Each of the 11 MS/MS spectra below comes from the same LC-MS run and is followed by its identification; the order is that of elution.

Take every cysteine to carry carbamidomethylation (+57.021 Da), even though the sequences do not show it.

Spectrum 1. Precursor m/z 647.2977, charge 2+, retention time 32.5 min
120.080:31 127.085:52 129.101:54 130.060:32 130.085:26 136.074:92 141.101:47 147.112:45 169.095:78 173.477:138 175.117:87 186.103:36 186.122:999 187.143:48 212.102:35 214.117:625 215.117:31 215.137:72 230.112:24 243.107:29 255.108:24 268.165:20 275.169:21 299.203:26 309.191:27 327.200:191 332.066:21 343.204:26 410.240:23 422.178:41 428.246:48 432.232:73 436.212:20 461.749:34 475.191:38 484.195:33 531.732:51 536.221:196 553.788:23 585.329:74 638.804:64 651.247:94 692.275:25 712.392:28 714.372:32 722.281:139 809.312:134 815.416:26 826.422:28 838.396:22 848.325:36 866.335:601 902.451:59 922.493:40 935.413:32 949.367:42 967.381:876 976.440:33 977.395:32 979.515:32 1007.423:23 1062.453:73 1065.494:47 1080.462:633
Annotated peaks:
175.12,y1
186.12,a2
187.14,int(LT-CO)
214.12,b2
215.14,int(LT)
299.20,a3
309.19,b3-H2O
327.20,b3
410.24,b4-H2O
422.18,y3
428.25,b4
475.19,y9-H2O^2
484.20,y9^2
531.73,y10-H2O^2
536.22,y4
651.25,y5
722.28,y6
809.31,y7
848.33,y8-H2O
866.34,y8
949.37,y9-H2O
967.38,y9
1062.45,y10-H2O
1080.46,y10
Top hit: NVLTGSADNSCR - near certain, 99%
Modified residues: only the fixed ones | Precursor error: +2.3 ppm | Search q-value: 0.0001 | Taxon: Labeo rohita | Observed mass: 1292.581 Da
Likely co-fragmented peptide: QTYSTEPNNLK (2+, m/z 647.82): y1 147.11, b2 230.11, y5 585.33, y6 714.37, y7 815.42, y8 902.45

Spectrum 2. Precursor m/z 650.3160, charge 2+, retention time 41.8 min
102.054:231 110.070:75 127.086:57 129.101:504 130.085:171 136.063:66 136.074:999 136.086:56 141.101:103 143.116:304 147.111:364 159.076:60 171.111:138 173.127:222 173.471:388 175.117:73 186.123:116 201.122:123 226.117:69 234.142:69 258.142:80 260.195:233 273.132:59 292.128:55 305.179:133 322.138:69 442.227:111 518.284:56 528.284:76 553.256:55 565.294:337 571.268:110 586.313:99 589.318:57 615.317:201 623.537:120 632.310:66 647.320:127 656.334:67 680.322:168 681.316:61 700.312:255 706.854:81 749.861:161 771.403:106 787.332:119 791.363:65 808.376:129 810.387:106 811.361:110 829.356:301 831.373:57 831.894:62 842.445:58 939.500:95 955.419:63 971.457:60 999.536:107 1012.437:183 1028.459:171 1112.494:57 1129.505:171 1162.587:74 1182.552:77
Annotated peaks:
129.10,y1-H2O
130.09,y1-NH3
136.07,immonium Y
143.12,a2
147.11,y1
171.11,b2
186.12,y2-H2O
258.14,int(VTG)
305.18,y3
322.14,int(TGY)
565.29,y5
680.32,y6
808.38,y7
1028.46,y9
1129.51,y10
Top hit: AVTGYQDPYTGK - near certain, 99%
Modified residues: none | Precursor error: +2.4 ppm | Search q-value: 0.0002 | Observed mass: 1298.617 Da

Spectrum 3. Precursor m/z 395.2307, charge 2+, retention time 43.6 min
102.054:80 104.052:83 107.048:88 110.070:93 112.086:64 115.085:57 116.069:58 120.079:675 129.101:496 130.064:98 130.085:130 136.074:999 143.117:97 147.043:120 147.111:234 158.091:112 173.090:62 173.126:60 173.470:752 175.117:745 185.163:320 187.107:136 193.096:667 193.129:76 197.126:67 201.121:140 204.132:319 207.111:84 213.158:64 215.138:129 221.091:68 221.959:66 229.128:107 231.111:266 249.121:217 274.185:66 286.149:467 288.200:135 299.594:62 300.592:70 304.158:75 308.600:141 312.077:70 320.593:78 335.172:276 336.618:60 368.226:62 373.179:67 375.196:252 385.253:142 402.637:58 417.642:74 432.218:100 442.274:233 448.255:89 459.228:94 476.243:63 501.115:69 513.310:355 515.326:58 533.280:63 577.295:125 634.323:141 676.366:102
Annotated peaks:
102.05,immonium E
104.05,immonium M
129.10,y1-H2O
130.09,y1-NH3
147.11,y1
185.16,a2
187.11,y2-NH3
204.13,y2
213.16,b2
335.17,y3
448.26,y4
577.30,y5
676.37,y6
Top hit: IVEIMGK - near certain, 99%
Modified residues: none | Precursor error: +0.3 ppm | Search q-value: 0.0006 | Observed mass: 788.447 Da

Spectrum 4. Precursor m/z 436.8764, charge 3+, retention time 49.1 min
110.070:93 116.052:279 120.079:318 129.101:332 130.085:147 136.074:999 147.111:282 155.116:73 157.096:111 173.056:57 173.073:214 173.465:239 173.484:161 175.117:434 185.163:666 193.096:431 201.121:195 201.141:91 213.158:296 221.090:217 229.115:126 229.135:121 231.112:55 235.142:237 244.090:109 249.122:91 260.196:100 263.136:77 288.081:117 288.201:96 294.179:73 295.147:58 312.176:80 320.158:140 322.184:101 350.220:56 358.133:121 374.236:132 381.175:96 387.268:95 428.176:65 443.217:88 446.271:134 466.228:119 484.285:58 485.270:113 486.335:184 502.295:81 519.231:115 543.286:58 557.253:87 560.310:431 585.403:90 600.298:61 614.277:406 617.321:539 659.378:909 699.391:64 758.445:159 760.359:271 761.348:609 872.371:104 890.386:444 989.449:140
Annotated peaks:
110.07,immonium H
120.08,immonium F
129.10,a2
136.07,immonium Y
157.10,b2
175.12,y1
295.15,y2-NH3
312.18,y2
320.16,b3
381.18,y6^2
443.22,y3
557.25,y4
614.28,y5
761.35,y6
872.37,y7-H2O
890.39,y7
989.45,y8
Top hit: VGYVEFGNMHR - near certain, 99%
Modified residues: none | Precursor error: -0.5 ppm | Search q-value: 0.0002 | Observed mass: 1307.607 Da
Likely co-fragmented peptide: IVVNLTGR (2+, m/z 436.27): b2 213.16, y4 446.27, y5 560.31, y6 659.38, y7 758.45

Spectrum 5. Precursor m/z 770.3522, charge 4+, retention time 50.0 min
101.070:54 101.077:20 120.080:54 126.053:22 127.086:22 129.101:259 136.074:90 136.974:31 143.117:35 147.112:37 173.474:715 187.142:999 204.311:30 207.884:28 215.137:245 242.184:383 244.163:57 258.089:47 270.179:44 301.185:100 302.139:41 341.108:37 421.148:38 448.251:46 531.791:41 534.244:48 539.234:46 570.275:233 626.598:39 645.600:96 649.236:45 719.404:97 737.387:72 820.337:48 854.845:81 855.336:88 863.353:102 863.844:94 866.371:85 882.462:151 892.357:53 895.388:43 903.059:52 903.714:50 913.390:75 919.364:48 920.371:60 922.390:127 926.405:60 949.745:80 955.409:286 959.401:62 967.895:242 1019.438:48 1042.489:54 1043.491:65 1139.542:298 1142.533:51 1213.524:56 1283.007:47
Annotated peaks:
120.08,immonium F
129.10,y1-H2O
136.07,immonium Y
147.11,y1
187.14,a2
215.14,b2
244.16,y2
258.09,int(PC)
301.19,y3
421.15,int(PYC)
448.25,y4
570.28,y10^2
649.24,int(PYCNN)
719.40,y7
882.46,y8
913.39,b17^2
926.41,y25^3
955.41,y26^3
1042.49,y9
1043.49,y9 iso1
1139.54,y10
Top hit: TLSAGSHAEHDGKPYCNNPCYSALFGPK - very likely, 90%
Modified residues: only the fixed ones | Precursor error: +1.2 ppm | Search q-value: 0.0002 | Observed mass: 3077.380 Da

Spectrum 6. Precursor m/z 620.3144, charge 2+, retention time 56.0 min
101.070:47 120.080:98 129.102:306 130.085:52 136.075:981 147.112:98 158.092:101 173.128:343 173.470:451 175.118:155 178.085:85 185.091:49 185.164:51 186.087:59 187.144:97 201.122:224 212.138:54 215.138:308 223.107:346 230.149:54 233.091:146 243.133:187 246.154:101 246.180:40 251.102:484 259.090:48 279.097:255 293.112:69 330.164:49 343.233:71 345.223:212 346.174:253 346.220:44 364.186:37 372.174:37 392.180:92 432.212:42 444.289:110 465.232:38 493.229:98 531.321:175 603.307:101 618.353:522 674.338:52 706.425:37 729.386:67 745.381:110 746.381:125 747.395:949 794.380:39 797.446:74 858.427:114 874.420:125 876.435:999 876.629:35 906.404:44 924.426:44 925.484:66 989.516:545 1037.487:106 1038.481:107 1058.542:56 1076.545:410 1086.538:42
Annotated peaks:
136.08,immonium Y
158.09,y1-NH3
175.12,y1
215.14,int(LE-CO)
223.11,a2
233.09,b2-H2O
243.13,int(LE)
251.10,b2
259.09,int(EE)
330.16,int(SLE)
345.22,y3
346.17,b3-H2O
364.19,b3
372.17,int(LEE)
444.29,y4
465.23,a4
493.23,b4
531.32,y5
618.35,y6
729.39,y7-H2O
747.40,y7
858.43,y8-H2O
876.44,y8
989.52,y9
1058.54,y10-H2O
1076.55,y10
Top hit: YSLEESSVGLR - near certain, 99%
Modified residues: none | Precursor error: -0.0 ppm | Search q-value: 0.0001 | Taxon: Labeo rohita | Observed mass: 1238.614 Da
Likely co-fragmented peptide: SLYEAELADAR (2+, m/z 619.31): b2 201.12, y2 246.15, y6 674.34, y7 745.38, y8 874.42, y9 1037.49

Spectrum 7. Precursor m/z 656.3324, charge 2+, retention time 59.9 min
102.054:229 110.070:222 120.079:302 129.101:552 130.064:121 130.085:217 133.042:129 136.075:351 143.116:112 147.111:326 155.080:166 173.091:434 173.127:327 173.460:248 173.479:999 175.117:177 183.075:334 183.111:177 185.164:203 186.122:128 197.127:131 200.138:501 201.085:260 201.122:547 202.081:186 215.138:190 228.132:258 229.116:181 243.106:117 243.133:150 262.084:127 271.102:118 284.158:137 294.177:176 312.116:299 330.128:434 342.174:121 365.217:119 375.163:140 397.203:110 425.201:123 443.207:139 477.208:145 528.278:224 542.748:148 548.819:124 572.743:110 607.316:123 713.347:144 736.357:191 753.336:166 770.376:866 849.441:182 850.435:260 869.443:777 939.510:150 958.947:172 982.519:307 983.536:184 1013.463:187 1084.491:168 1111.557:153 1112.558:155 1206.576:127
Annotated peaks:
102.05,a1
120.08,immonium F
129.10,y1-H2O
130.09,y1-NH3
136.08,immonium Y
147.11,y1
173.09,a2
183.08,b2-H2O
201.09,b2
294.18,y2
312.12,b3-H2O
330.13,b3
342.17,int(VNQ)
365.22,y3
425.20,b4-H2O
443.21,b4
477.21,int(NQYA)
528.28,y4
753.34,y6-NH3
770.38,y6
869.44,y7
982.52,y8
1111.56,y9
1112.56,y9 iso1
Top hit: EAELVNQYAFK - near certain, 99%
Modified residues: none | Precursor error: -0.3 ppm | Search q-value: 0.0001 | Taxon: Labeo rohita | Observed mass: 1310.650 Da

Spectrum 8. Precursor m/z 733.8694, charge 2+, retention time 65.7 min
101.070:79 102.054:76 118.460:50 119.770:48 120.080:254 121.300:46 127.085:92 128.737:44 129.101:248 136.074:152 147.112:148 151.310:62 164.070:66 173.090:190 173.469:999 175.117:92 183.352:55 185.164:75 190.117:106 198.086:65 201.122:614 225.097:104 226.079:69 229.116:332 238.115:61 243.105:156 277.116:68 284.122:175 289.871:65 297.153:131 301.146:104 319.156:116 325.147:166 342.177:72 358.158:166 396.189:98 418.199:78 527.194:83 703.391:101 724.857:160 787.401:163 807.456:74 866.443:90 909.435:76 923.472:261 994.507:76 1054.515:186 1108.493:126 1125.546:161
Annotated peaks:
101.07,a1
102.05,immonium E
129.10,y1-H2O
136.07,immonium Y
147.11,y1
225.10,b2-H2O
226.08,b2-NH3
243.11,b2
325.15,b3-NH3
342.18,b3
396.19,b4-NH3
703.39,y7
724.86,precursor-H2O^2
866.44,y8
923.47,y9
1054.52,y10
1125.55,y11
Top hit: QNVAMGYVEAGLSK - very likely, 90%
Modified residues: none | Precursor error: +0.5 ppm | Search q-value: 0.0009 | Observed mass: 1465.724 Da

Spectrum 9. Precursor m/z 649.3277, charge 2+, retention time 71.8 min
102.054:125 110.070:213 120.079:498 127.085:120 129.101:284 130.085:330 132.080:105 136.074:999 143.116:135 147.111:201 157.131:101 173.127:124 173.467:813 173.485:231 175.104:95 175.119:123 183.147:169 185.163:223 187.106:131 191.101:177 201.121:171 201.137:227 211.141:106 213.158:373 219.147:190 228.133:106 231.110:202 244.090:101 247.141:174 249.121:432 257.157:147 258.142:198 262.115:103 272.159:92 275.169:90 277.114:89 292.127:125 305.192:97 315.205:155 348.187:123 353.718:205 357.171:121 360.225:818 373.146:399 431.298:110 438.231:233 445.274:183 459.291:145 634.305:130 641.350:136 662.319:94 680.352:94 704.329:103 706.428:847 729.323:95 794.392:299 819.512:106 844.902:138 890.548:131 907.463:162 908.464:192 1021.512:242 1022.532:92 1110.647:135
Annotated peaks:
102.05,a1
120.08,immonium F
129.10,y1-H2O
130.09,y1-NH3
136.07,immonium Y
147.11,y1
249.12,a2
257.16,y2-H2O
258.14,y2-NH3
275.17,y2
277.11,b2
357.17,int(LNE)
373.15,b3-H2O
438.23,y3
680.35,y5
794.39,y6
1021.51,y8
Top hit: EFNLNELYQK - near certain, 99%
Modified residues: none | Precursor error: +4.5 ppm | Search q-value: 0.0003 | Observed mass: 1296.641 Da

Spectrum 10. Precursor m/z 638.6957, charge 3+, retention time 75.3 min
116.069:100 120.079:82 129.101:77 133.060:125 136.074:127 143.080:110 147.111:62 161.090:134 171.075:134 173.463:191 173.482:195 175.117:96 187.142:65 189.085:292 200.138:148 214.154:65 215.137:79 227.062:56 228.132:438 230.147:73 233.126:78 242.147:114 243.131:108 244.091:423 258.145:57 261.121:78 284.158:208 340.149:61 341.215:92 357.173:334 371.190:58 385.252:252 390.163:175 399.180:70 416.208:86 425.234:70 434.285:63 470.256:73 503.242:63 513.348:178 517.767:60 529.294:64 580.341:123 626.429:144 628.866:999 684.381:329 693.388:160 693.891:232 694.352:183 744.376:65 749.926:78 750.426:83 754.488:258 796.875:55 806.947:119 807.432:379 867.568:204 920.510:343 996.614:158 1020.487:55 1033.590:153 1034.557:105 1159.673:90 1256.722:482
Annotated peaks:
136.07,immonium Y
161.09,a2
171.08,b2-H2O
175.12,y1
187.14,int(TL-CO)
189.09,b2
200.14,int(LN-CO)
214.15,int(IQ-CO)
215.14,int(TL)
228.13,int(LN)
233.13,int(PY-CO)
242.15,int(IQ)
243.13,int(LE)
261.12,int(PY)
284.16,b3-H2O
341.22,int(LNL)
371.19,int(EIQ)
385.25,y3
390.16,int(EPY)
399.18,b4-NH3
416.21,b4
434.29,y7^2
503.24,int(LEPY)
513.35,y4
529.29,b5
580.34,y9^2
626.43,y5
628.87,y10^2
684.38,y11-H2O^2
693.39,y11^2
693.89,y11^2 iso1
749.93,y12^2
750.43,y12^2 iso1
754.49,y6
806.95,y13^2
867.57,y7
996.61,y8
1159.67,y9
1256.72,y10
Top hit: STLNLEPYEIQIKPLR - near certain, 99%
Modified residues: none | Precursor error: +1.6 ppm | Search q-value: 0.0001 | Taxon: Labeo rohita | Observed mass: 1913.065 Da
Likely co-fragmented peptide: DQIILYDLQR (2+, m/z 638.85): b2 244.09, b3 357.17, b4 470.26, y6 807.43, y7 920.51, y8 1033.59

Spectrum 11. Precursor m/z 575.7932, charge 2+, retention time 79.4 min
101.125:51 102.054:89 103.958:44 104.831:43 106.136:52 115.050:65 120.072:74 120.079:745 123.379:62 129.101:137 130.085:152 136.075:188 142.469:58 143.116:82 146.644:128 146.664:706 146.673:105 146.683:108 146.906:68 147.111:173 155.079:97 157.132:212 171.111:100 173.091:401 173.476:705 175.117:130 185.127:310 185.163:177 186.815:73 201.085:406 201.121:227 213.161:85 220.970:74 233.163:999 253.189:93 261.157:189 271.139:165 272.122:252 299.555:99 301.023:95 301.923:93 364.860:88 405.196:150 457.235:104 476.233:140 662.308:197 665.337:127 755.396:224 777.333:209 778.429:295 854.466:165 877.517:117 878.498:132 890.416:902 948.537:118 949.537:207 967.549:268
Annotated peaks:
102.05,immonium E
120.08,immonium F
129.10,y1-H2O
130.09,y1-NH3
147.11,y1
233.16,a2
261.16,b2
405.20,y3
476.23,y4
662.31,y5
777.33,y6
890.42,y7
Top hit: FILDWAEEK - near certain, 99%
Modified residues: none | Precursor error: +1.1 ppm | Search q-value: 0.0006 | Observed mass: 1149.572 Da

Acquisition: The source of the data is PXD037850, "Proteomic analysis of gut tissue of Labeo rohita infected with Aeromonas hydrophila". The biological material was derived from Labeo rohita. Sample conditions: material: intestine tissue; treatment: vehicle (PBS injection); time: 48 hours post infection. Digestion enzyme: trypsin. Spectra from Orbitrap Fusion, fragmentation method HCD.